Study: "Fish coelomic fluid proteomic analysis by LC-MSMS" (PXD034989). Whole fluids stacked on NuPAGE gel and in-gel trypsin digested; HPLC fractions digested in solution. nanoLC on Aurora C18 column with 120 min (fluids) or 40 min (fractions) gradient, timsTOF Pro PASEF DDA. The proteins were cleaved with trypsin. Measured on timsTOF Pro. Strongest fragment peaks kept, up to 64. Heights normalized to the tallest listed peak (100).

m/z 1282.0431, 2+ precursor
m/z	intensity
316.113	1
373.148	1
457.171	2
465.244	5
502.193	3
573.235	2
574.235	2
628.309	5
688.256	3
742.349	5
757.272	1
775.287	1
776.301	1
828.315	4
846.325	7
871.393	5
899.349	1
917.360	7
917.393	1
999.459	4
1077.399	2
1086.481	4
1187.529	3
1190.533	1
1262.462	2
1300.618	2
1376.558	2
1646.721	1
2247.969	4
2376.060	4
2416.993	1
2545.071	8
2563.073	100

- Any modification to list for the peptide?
  Yes, the following: carbamidomethylation on C10.

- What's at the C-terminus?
  Residue: lysine (K).

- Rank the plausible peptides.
  1. DAEWADSAAC[Carbamidomethyl]WLTSQENYGGGFK (prob. 0.99)

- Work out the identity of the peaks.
  316.113: b3 | 373.148: internal WAD | 465.244: y5 | 502.193: b4 | 573.235: b5 | 628.309: y6 | 688.256: b6 | 742.349: y7 | 757.272: b7-H2O | 775.287: b7 | 828.315: b8-H2O | 846.325: b8 | 871.393: y8 | 899.349: b9-H2O | 917.360: b9 | 999.459: y9 | 1077.399: b10 | 1086.481: y10 | 1187.529: y11 | 1300.618: y12 | 1376.558: b12 | 1646.721: y14 | 2247.969: y20 | 2416.993: b22 | 2563.073: parent

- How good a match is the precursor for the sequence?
  Taking 1282.0452 as the calculated m/z, the error equals -1.6 ppm.

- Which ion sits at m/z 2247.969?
  m/z 2247.969 is y20: the last 20 residues (WADSAACWLTSQENYGGGFK), charge 1+.